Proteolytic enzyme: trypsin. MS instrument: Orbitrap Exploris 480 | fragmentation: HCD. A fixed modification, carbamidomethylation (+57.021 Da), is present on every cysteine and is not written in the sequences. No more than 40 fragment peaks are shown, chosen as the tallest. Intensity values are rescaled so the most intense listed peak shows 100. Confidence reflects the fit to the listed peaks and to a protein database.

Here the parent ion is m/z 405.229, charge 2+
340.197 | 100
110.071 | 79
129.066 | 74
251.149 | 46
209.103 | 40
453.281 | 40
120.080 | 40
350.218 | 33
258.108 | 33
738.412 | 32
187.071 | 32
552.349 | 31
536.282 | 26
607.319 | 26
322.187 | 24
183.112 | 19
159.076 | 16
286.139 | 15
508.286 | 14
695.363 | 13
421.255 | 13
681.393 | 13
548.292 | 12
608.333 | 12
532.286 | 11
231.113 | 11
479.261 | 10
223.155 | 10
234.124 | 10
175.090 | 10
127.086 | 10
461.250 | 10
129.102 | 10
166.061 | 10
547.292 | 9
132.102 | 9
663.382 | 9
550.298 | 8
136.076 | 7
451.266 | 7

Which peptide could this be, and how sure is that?
AGEVLHAL 0.99

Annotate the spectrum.
110.071 -> imm. H, 129.066 -> b2, 132.102 -> y1, 159.076 -> int(GE-CO), 187.071 -> int(GE), 209.103 -> int(HA), 223.155 -> int(LH-CO), 251.149 -> int(LH), 258.108 -> b3, 286.139 -> int(GEV), 322.187 -> y3-H2O, 340.197 -> y3, 350.218 -> int(VLH), 421.255 -> int(VLHA), 453.281 -> y4, 479.261 -> int(EVLH), 552.349 -> y5, 607.319 -> b6, 663.382 -> y6-H2O, 681.393 -> y6, 738.412 -> y7